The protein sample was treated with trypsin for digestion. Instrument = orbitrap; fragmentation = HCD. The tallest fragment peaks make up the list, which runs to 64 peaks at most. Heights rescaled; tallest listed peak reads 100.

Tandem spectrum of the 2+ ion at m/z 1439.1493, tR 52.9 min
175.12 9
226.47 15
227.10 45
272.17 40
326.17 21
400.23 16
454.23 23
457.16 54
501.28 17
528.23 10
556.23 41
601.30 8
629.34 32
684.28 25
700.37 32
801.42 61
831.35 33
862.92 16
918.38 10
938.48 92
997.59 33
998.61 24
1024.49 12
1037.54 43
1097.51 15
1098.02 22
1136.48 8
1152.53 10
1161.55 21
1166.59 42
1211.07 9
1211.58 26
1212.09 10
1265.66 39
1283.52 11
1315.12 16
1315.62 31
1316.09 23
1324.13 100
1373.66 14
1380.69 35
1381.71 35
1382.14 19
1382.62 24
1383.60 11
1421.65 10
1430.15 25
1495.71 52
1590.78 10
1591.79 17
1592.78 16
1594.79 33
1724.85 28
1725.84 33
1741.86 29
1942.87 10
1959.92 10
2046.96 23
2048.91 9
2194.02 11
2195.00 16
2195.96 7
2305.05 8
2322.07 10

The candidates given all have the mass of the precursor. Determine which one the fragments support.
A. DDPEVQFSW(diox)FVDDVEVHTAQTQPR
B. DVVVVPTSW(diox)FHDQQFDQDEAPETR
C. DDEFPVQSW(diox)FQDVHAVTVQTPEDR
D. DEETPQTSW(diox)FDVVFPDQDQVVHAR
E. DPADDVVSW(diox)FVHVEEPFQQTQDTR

DDPEVQFSW(diox)FVDDVEVHTAQTQPR (A). b and y ion matches: 29 for A, 1 for B, 9 for C, 1 for D and 1 for E.

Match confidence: fairly confident, 90%
Peak assignments: 175.12 is y1 | 227.10 is int(PE) | 272.17 is y2 | 326.17 is int(PEV) | 400.23 is y3 | 457.16 is b4 | 501.28 is y4 | 528.23 is a5 | 556.23 is b5 | 601.30 is int(PEVQF) | 629.34 is y5 | 684.28 is b6 | 700.37 is y6 | 801.42 is y7 | 831.35 is b7 | 862.92 is y15-NH3++ | 918.38 is b8 | 938.48 is y8 | 1037.54 is y9 | 1097.51 is y18++ | 1098.02 is y18++ isotope | 1152.53 is y19-H2O++ | 1161.55 is y19++ | 1166.59 is y10 | 1211.07 is y20++ | 1265.66 is y11 | 1283.52 is b10 | 1315.12 is y22-H2O++ | 1315.62 is y22-NH3++ | 1324.13 is y22++ | 1380.69 is y12 | 1430.15 is parent-H2O++ | 1495.71 is y13 | 1594.79 is y14 | 1724.85 is y15-NH3 | 1725.84 is y15-NH3 isotope | 1741.86 is y15 | 1942.87 is y16-NH3 | 1959.92 is y16 | 2046.96 is y17 | 2194.02 is y18 | 2305.05 is y19-NH3 | 2322.07 is y19